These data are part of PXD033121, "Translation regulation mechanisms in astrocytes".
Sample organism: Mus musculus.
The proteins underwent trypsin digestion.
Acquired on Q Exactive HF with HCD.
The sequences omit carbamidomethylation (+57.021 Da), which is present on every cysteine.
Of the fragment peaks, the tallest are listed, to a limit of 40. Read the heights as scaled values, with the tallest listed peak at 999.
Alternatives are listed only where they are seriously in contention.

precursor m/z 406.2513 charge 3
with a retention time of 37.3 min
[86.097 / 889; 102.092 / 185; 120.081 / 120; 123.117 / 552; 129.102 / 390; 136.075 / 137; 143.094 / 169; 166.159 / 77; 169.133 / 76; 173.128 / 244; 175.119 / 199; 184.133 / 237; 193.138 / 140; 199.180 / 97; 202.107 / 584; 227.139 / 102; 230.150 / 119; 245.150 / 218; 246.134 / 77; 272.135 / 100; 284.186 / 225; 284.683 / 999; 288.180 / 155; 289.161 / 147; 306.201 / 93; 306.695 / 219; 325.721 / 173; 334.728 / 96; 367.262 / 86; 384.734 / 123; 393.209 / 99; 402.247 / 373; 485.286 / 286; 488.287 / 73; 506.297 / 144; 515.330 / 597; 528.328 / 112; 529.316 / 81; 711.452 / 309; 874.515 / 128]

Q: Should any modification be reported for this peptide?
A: No.

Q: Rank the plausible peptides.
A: ITKYPVLINR - 0.99

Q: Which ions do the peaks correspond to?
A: y1 at 175.12, y2 at 289.16, y3 at 402.25, y4 at 515.33, y6 at 711.45, y7 at 874.52, b4 at 506.30, y2-NH3 at 272.14, b4-H2O at 488.29, imm(L/I) at 86.10, imm(Y) at 136.08

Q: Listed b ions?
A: b4.

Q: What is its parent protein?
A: Rho guanine nucleotide exchange factor 2 (Arhgef2, Q60875), residues 392 to 401.